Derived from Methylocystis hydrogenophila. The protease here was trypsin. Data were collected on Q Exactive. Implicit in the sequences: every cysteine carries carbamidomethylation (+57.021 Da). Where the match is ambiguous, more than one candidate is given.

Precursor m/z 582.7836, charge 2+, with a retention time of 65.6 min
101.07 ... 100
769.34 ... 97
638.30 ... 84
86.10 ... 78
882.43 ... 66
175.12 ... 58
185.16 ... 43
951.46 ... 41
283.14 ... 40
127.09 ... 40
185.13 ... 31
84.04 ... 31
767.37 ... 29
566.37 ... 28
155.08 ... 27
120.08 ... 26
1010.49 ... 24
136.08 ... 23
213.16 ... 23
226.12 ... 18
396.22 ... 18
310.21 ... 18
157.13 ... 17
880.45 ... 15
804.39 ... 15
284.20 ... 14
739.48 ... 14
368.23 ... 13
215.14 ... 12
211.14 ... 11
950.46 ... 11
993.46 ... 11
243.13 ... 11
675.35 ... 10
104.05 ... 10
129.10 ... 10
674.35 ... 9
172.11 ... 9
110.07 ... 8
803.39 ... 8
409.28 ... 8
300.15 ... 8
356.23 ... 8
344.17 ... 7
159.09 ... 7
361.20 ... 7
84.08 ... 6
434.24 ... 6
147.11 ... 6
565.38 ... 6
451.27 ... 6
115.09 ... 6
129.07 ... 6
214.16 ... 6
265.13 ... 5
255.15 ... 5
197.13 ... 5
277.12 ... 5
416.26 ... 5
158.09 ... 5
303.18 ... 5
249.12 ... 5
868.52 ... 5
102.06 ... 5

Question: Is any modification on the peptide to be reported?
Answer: Modifications to report: none.

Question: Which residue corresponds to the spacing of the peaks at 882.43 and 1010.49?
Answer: Gap: 128.06 | Match: glutamine (Q) | Residue mass: 128.06

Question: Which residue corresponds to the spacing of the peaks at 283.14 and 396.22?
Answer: Peak-to-peak difference 113.08; matches leucine or isoleucine (L/I), residue mass 113.08.

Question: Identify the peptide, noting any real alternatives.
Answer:
1. GPQLMGGYWR (very strong, 99%)

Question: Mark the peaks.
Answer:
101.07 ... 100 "immonium Q"
769.34 ... 97 "y6"
638.30 ... 84 "y5"
86.10 ... 78 "immonium L/I"
882.43 ... 66 "y7"
175.12 ... 58 "y1"
185.16 ... 43 "unknown"
951.46 ... 41 "unknown"
283.14 ... 40 "b3"
127.09 ... 40 "a2"
185.13 ... 31 "unknown"
84.04 ... 31 "immonium Q-NH3"
767.37 ... 29 "unknown"
566.37 ... 28 "unknown"
155.08 ... 27 "b2"
120.08 ... 26 "unknown"
1010.49 ... 24 "y8"
136.08 ... 23 "immonium Y"
213.16 ... 23 "unknown"
226.12 ... 18 "int. PQ"
396.22 ... 18 "b4"
310.21 ... 18 "unknown"
157.13 ... 17 "unknown"
880.45 ... 15 "unknown"
804.39 ... 15 "unknown"
284.20 ... 14 "unknown"
739.48 ... 14 "unknown"
368.23 ... 13 "a4"
215.14 ... 12 "unknown"
211.14 ... 11 "unknown"
950.46 ... 11 "unknown"
993.46 ... 11 "y8-NH3"
243.13 ... 11 "unknown"
675.35 ... 10 "unknown"
104.05 ... 10 "immonium M"
129.10 ... 10 "unknown"
674.35 ... 9 "unknown"
172.11 ... 9 "unknown"
110.07 ... 8 "unknown"
803.39 ... 8 "unknown"
409.28 ... 8 "unknown"
300.15 ... 8 "unknown"
356.23 ... 8 "unknown"
344.17 ... 7 "y2-NH3"
159.09 ... 7 "immonium W"
361.20 ... 7 "y2"
84.08 ... 6 "unknown"
434.24 ... 6 "unknown"
147.11 ... 6 "unknown"
565.38 ... 6 "unknown"
451.27 ... 6 "unknown"
115.09 ... 6 "unknown"
129.07 ... 6 "unknown"
214.16 ... 6 "unknown"
265.13 ... 5 "b3-H2O"
255.15 ... 5 "a3"
197.13 ... 5 "unknown"
277.12 ... 5 "unknown"
416.26 ... 5 "unknown"
158.09 ... 5 "y1-NH3"
303.18 ... 5 "unknown"
249.12 ... 5 "unknown"
868.52 ... 5 "unknown"
102.06 ... 5 "unknown"

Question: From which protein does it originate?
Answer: Long-chain-fatty-acid--CoA ligase (F7D13_04970, A0ABX6EFQ7, Methylocystis rosea), residues 421 to 430 (shared; other genes: 1).

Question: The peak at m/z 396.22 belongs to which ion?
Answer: It is b4 at m/z 396.22: the first 4 residues (GPQL), charge 1+.

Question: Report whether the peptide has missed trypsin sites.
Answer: Missed cleavages: none.

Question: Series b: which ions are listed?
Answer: b2, b3 and b4.